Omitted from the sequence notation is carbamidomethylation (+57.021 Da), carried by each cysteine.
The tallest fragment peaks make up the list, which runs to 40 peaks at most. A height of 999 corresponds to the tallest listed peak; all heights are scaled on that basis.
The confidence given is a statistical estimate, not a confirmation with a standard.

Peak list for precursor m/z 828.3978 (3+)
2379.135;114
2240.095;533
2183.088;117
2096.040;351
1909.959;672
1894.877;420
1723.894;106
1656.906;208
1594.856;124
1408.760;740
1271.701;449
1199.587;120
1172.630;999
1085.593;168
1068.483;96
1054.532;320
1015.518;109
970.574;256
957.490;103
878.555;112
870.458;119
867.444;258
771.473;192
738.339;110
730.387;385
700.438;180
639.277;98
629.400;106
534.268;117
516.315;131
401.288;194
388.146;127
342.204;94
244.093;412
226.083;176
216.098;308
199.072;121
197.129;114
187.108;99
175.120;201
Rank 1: NEGSWGEESVHVSDAQAAIDLLR (confidence 99%)
Modifications: none; Theoretical neutral mass: 2482.1724 Da; Mass error: -0.4 ppm; Explained intensity: 70%; Bond coverage: 17 of 22; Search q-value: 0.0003; Source protein: UDP-N-acetylmuramoyl-tripeptide--D-alanyl-D-alanine ligase (murF1, A0ABY3Z9R9); Residues: 416-438; Precursor neutral mass: 2482.172 Da; Order taken from the database: N1-E2, G6-E7, S9-V10, A15-Q16
Marked peaks:
2379.135;114 = ?
2240.095;533 = y21
2183.088;117 = y20
2096.040;351 = y19
1909.959;672 = y18
1894.877;420 = ?
1723.894;106 = y16
1656.906;208 = ?
1594.856;124 = y15
1408.760;740 = y13
1271.701;449 = y12
1199.587;120 = ?
1172.630;999 = y11
1085.593;168 = y10
1068.483;96 = ?
1054.532;320 = ?
1015.518;109 = ?
970.574;256 = y9
957.490;103 = ?
878.555;112 = ?
870.458;119 = ?
867.444;258 = ?
771.473;192 = y7
738.339;110 = ?
730.387;385 = ?
700.438;180 = y6
639.277;98 = ?
629.400;106 = y5
534.268;117 = ?
516.315;131 = y4
401.288;194 = y3
388.146;127 = b4
342.204;94 = int IDL
244.093;412 = b2
226.083;176 = b2-H2O
216.098;308 = a2
199.072;121 = ?
197.129;114 = ?
187.108;99 = int SV
175.120;201 = y1

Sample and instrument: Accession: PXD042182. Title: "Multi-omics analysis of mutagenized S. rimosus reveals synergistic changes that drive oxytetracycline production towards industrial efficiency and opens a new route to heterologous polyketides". Species of origin: Streptomyces rimosus subsp. rimosus. Sample details: material: cells. The peptides come from proteins digested with trypsin. Recorded on Q Exactive HF. The software merged each recognised isotope cluster into one peak at charge 1.